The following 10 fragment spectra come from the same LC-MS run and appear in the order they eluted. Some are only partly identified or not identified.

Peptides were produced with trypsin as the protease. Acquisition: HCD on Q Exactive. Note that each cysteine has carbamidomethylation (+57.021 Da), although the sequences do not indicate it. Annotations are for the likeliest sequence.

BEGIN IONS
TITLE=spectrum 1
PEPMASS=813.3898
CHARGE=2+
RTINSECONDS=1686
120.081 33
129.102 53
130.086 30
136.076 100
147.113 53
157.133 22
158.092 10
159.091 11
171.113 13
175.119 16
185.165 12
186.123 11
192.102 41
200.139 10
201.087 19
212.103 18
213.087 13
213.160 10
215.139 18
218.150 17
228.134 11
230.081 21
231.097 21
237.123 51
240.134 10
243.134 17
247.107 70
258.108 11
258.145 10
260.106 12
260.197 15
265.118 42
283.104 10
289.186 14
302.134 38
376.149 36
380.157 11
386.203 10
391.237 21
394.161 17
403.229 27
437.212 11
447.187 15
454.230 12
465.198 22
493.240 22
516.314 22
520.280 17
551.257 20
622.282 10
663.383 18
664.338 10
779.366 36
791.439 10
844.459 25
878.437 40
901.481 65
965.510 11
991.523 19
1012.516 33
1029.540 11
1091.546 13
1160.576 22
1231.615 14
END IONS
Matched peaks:
- y1 +K, 147.113
- y2 +L, 260.197
- y3 +M, 391.237
- y4 +E, 520.280
- y7 +PNL, 844.459
- y8 +G, 901.481
- y9 +Q, 1029.540
- y10 +M, 1160.576
- y11 +A, 1231.615
- b2 +YT, 265.118
- b3 +E, 394.161
- b4 +A, 465.198
- y1-H2O, 129.102
- y1-NH3, 130.086
- y9-NH3, 1012.516
- b2-H2O, 247.107
- b3-H2O, 376.149
- b4-H2O, 447.187
- a2, 237.123
- internal NL-CO, 200.139
- internal EA, 201.087
- internal PN, 212.103
- internal TE-H2O, 213.087
- internal LE-CO, 215.139
- internal NL, 228.134
- internal TE, 231.097
- internal LE, 243.134
- internal MQ, 260.106
- internal TEA, 302.134
- internal PNLE, 454.230
- imm. Y, 136.076
Likeliest peptide: YTEAMQGPNLEMLK via the M+1 peak
Est. probability: 99%
Could also be: none close
Mods: none; Elemental formula: C70H113N17O23S2

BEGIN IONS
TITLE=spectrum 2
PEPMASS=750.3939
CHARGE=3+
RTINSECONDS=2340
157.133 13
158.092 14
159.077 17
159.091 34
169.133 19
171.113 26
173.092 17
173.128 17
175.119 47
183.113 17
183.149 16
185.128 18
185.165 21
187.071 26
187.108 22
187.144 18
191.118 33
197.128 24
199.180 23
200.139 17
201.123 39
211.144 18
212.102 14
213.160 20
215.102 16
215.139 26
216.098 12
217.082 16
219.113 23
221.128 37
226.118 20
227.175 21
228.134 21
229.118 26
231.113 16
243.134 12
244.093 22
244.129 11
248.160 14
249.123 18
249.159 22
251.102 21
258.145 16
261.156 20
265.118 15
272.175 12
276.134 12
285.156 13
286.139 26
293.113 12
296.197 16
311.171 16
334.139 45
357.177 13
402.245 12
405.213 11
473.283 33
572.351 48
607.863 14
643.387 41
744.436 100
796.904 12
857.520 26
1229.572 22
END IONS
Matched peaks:
- y1 +R, 175.119
- y3 +NL, 402.245
- y4 +A, 473.283
- y5 +V, 572.351
- y6 +A, 643.387
- y7 +T, 744.436
- y8 +I, 857.520
- b11, 1229.572
- y1-NH3, 158.092
- internal GAD, 244.093
- internal VAN, 285.156
- internal LGAD, 357.177
- internal YLGA, 405.213
Likeliest peptide: KTTYESYLGADYITAVANLR
Est. probability: 90%
Could also be: none close
Mods: none; Elemental formula: C101H157N25O33; Error: +9.9 ppm; Termini: one end was not made by the enzyme

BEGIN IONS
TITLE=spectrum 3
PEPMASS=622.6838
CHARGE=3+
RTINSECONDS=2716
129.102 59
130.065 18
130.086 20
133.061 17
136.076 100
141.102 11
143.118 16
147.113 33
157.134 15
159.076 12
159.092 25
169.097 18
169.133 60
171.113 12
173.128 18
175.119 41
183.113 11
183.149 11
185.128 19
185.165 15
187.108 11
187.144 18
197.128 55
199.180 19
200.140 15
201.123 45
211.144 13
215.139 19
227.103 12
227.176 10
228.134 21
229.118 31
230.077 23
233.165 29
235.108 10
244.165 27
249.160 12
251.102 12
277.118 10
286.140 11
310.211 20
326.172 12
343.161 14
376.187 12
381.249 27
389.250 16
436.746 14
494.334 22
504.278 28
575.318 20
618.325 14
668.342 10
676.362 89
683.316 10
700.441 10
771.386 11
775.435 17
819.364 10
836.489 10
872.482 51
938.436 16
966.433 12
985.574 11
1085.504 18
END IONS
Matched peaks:
- y1 +R, 175.119
- y3 +LT, 389.250
- y4 +D, 504.278
- y5 +A, 575.318
- y6 +T, 676.362
- y7 +V, 775.435
- y8 +P, 872.482
- y8++, 436.746
- b2 +GT, 159.076
- a3, 228.134
- internal PVI, 310.211
- internal IND, 343.161
- internal PVIA, 381.249
- internal PVIAL, 494.334
Likeliest peptide: GTPVIALINDPVTADLTR
Est. probability: 90%
Could also be: none close
Mods: none; Elemental formula: C82H140N22O27; Error: +2.0 ppm; Termini: one end was not made by the enzyme

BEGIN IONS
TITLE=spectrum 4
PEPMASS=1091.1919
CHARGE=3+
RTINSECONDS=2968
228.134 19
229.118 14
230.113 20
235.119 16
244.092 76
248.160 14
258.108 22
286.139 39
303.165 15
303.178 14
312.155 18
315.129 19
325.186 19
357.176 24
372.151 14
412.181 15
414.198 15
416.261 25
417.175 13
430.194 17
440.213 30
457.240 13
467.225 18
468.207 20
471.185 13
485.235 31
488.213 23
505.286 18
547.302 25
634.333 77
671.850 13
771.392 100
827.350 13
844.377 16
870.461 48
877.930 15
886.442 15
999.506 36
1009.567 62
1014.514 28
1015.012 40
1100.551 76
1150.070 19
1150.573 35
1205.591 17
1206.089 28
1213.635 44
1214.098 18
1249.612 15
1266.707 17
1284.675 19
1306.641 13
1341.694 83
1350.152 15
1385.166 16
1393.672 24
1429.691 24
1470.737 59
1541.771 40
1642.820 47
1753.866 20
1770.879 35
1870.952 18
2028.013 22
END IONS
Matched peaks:
- y2 +QR, 303.178
- y3 +L, 416.261
- y4 +M, 547.302
- y5 +S, 634.333
- y6 +H, 771.392
- y7 +V, 870.461
- y8 +E, 999.506
- y9 +T, 1100.551
- y10 +L, 1213.635
- y11 +A, 1284.675
- y12 +G, 1341.694
- y13 +E, 1470.737
- y14 +A, 1541.771
- y15 +T, 1642.820
- y16 +Q, 1770.879
- y19 +SAV, 2028.013
- y19++, 1014.514
- y22++ +DGV, 1150.070
- y23++ +Q, 1214.098
- y24++ +A, 1249.612
- y25++ +N, 1306.641
- y26++ +S, 1350.152
- y27++ +S, 1393.672
- b3 +GLD, 286.139
- b4 +Q, 414.198
- b5 +A, 485.235
- b9, 844.377
- y16-NH3, 1753.866
- y23-NH3++, 1205.591
- y27-NH3++, 1385.166
- b5-H2O, 467.225
- b5-NH3, 468.207
- b9-NH3, 827.350
- a5, 457.240
- internal VQ, 228.134
- internal LD, 229.118
- internal QT, 230.113
- internal DQ, 244.092
- internal AEG, 258.108
- internal DQA, 315.129
- internal LDQ, 357.176
- internal AQDG, 372.151
- internal QTAE, 430.194
- y19++ isotope, 1015.012
- y22++ isotope, 1150.573
- y23-NH3++ isotope, 1206.089
Likeliest peptide: GLDQASSNAQDGVSAVQTAEGALTEVHSMLQR via the M+1 peak
Est. probability: 90%
Could also be: none close
Mods: none; Elemental formula: C133H220N42O52S

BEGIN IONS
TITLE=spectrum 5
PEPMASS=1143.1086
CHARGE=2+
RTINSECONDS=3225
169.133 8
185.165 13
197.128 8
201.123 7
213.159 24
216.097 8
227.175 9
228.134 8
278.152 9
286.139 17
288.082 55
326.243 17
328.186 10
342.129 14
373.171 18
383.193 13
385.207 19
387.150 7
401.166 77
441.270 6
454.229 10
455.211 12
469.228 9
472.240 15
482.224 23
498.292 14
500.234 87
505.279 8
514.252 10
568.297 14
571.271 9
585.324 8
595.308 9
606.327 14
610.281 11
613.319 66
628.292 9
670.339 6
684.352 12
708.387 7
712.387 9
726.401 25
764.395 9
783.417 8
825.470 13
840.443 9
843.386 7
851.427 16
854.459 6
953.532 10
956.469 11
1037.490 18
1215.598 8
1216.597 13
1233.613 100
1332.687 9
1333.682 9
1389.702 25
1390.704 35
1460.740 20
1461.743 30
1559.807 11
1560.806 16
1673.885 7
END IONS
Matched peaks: -
Likeliest peptide: unassigned

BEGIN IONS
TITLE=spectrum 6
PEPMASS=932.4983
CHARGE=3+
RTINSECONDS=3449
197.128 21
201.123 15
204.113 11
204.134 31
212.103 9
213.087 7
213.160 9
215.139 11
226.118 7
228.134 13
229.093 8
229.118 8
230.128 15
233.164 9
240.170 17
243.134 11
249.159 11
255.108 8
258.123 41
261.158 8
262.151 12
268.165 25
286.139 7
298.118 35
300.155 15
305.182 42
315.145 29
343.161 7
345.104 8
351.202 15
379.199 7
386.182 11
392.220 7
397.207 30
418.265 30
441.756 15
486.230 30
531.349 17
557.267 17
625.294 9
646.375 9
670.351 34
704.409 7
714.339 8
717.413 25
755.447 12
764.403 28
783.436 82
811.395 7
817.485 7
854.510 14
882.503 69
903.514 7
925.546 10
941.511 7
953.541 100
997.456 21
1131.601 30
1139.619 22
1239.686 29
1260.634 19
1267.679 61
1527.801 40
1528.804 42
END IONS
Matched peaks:
- y2 +GK, 204.134
- y3 +T, 305.182
- y4 +L, 418.265
- y5 +I, 531.349
- y6 +D, 646.375
- y7 +A, 717.413
- y9 +SV, 903.514
- y12 +GGN, 1131.601
- y13 +E, 1260.634
- y16 +PGI, 1527.801
- y16++, 764.403
- b4, 486.230
- b5 +A, 557.267
- b6 +I, 670.351
- b7 +L, 783.436
- b7++, 392.220
- b8 +V, 882.503
- b8++, 441.756
- b9 +A, 953.541
- b10 +W, 1139.619
- b11 +Q, 1267.679
- y4-NH3++, 201.123
- b2-NH3, 255.108
- a8, 854.510
- a9, 925.546
- a11, 1239.686
- internal LT-H2O, 197.128
- internal LV, 213.160
- internal LT, 215.139
- internal QP, 226.118
- internal GGN, 229.093
- internal DI, 229.118
- internal AW-CO, 230.128
- internal IE, 243.134
- internal AW, 258.123
- internal PGI, 268.165
- internal VDA, 286.139
- internal DAI, 300.155
- internal WQ, 315.145
- internal AWQ, 386.182
- internal PGIE, 397.207
- y16 isotope, 1528.804
Likeliest peptide: DRVDAILVAWQPGIEGGNSVADILTGK via the M+1 peak
Est. probability: 99%
Could also be: none close
Mods: none; Elemental formula: C123H200N34O40

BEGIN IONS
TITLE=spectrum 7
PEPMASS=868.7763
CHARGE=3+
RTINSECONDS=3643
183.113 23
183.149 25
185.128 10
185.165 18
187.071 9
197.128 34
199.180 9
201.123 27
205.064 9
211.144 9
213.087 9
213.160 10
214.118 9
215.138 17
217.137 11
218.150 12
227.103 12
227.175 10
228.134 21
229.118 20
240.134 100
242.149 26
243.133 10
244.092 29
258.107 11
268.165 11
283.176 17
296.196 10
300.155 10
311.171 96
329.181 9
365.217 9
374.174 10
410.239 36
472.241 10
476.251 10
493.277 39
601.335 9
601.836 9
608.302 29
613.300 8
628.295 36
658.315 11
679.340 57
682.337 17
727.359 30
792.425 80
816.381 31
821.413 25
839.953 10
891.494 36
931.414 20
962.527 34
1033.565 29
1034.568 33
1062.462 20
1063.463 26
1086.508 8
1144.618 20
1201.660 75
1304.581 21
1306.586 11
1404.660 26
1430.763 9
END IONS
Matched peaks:
- y2 +AK, 218.150
- y3 +F, 365.217
- y3++, 183.113
- y4 +Q, 493.277
- y5 +D, 608.302
- y6 +A, 679.340
- y7 +L, 792.425
- y8 +V, 891.494
- y9 +A, 962.527
- y10 +A, 1033.565
- y12 +PA, 1201.660
- y12++, 601.335
- y2-NH3, 201.123
- y4-NH3, 476.251
- internal AAA, 214.118
- internal PAA, 240.134
- internal AAV, 242.149
- internal VPA, 268.165
- internal LAD, 300.155
- internal PAAA, 311.171
- internal MIE, 374.174
- internal PAAAV, 410.239
- y12++ isotope, 601.836
- y10 isotope, 1034.568
Likeliest peptide: IGDDLQ(+0.98)VGMMIEVPAAAVLADQFAK via the M+1 peak
Est. probability: 60%
Could also be: IGDDLQVGMMIEVPAAAVLADQFAK via the M+2 peak, probability 30%

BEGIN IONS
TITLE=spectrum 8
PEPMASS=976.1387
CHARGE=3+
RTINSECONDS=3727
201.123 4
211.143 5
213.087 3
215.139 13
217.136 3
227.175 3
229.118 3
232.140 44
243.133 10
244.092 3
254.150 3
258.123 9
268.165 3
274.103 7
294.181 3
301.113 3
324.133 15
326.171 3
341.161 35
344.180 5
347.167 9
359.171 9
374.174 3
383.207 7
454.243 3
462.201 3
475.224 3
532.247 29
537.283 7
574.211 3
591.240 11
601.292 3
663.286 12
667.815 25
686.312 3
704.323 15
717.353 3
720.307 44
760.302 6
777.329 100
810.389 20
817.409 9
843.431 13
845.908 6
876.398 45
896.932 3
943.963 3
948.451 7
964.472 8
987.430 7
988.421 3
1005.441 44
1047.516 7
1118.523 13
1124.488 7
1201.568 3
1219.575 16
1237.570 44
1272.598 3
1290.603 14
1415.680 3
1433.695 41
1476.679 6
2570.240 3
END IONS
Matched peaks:
- y2 +GR, 232.140
- y3 +D, 347.167
- y4 +Q, 475.224
- y5 +G, 532.247
- y6 +M, 663.286
- y7 +G, 720.307
- b2 +IP, 211.143
- b6, 704.323
- b7 +L, 817.409
- b8 +F, 964.472
- b11 +TGD, 1237.570
- b13 +PV, 1433.695
- b6-H2O, 686.312
- b9-H2O, 1047.516
- b13-H2O, 1415.680
- internal TGD, 274.103
- internal GQD, 301.113
- internal TLE-H2O, 326.171
- internal WAT-H2O, 341.161
- internal TLE, 344.180
- internal WAT, 359.171
- internal PVW, 383.207
- internal PVWA, 454.243
- internal PSYNE, 591.240
Likeliest peptide: IPSYNELFTGDPVWATLEVAGMGQDGR via the M+3 peak
Est. probability: 90%
Could also be: none close
Mods: none; Elemental formula: C130H195N33O42S

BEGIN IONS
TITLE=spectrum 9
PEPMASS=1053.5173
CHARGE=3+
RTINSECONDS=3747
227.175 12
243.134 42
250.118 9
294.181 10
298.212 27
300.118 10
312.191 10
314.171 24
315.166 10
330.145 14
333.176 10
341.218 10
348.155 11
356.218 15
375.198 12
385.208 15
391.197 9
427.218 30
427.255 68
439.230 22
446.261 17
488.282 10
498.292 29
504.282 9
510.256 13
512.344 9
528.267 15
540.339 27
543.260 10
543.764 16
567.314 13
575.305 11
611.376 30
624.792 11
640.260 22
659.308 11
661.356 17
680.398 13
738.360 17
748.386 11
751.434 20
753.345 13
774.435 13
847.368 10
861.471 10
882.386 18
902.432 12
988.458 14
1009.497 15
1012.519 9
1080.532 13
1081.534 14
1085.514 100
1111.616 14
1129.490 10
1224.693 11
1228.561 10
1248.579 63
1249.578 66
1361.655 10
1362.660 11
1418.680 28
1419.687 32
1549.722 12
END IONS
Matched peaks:
- y3 +EGK, 333.176
- y4 +L, 446.261
- y5 +E, 575.305
- y6 +Y, 738.360
- y8 +SY, 988.458
- y9 +P, 1085.514
- y9++, 543.260
- y10 +Y, 1248.579
- y10++, 624.792
- y11 +I, 1361.655
- y12 +G, 1418.680
- y13 +M, 1549.722
- b3 +AII, 298.212
- b4 +E, 427.255
- b5 +I, 540.339
- b6 +A, 611.376
- b7 +Y, 774.435
- b8 +S, 861.471
- y3-H2O, 315.166
- a5, 512.344
- internal II, 227.175
- internal IE, 243.134
- internal PLT-H2O, 294.181
- internal PLT, 312.191
- internal EIA, 314.171
- internal YPS-H2O, 330.145
- internal YPS, 348.155
- internal IIE, 356.218
- internal PLTD, 427.218
- internal PLTDT, 528.267
- internal PSYYE, 640.260
- internal PSYYEL, 753.345
- y9++ isotope, 543.764
- y10 isotope, 1249.578
- y11 isotope, 1362.660
- y12 isotope, 1419.687
Likeliest peptide: AIIEIAYSAPLTDTM(+15.99)MGIYPSYYELEGK via the M+3 peak
Est. probability: 95%
Could also be: none close
Mods: oxidation on M15; Elemental formula: C144H219N29O46S2

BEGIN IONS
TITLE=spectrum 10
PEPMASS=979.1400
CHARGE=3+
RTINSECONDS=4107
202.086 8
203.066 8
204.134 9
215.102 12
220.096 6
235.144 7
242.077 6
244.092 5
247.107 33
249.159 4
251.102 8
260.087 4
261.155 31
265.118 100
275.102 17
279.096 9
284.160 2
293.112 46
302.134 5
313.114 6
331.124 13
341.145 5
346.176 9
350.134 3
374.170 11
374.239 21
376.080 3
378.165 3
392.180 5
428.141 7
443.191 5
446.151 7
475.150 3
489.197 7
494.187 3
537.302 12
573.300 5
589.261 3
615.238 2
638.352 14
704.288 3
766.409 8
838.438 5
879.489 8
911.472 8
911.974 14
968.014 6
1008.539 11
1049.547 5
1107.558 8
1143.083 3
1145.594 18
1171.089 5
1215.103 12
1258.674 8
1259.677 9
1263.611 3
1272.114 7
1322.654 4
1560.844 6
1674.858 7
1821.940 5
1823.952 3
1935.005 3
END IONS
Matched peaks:
- y2 +GK, 204.134
- y3 +G, 261.155
- y4 +L, 374.239
- y5 +Y, 537.302
- y6 +T, 638.352
- y7 +Q, 766.409
- y8 +I, 879.489
- y9 +E, 1008.539
- y10 +H, 1145.594
- y10++, 573.300
- y11 +L, 1258.674
- y15, 1674.858
- y16 +F, 1821.940
- y16++, 911.472
- y17 +L, 1935.005
- y17++, 968.014
- y18++ +Y, 1049.547
- y21++ +GAD, 1171.089
- y23++ +DS, 1272.114
- b2 +EY, 293.112
- b3 +V, 392.180
- y23-NH3++, 1263.611
- b2-H2O, 275.102
- b3-H2O, 374.170
- b4-H2O, 489.197
- b7-H2O, 704.288
- a2, 265.118
- internal DS, 203.066
- internal VD, 215.102
- internal DSG-H2O, 242.077
- internal GAD, 244.092
- internal DY-CO, 251.102
- internal DSG, 260.087
- internal DY, 279.096
- internal VDS, 302.134
- internal DSGA, 331.124
- internal ADY, 350.134
- internal YVD, 378.165
- y16++ isotope, 911.974
- y11 isotope, 1259.677
Likeliest peptide: EYVDSGADYLFDSTLLHEIQTYLGGK via the M+1 peak
Est. probability: 99%
Could also be: none close
Mods: none; Elemental formula: C133H196N30O45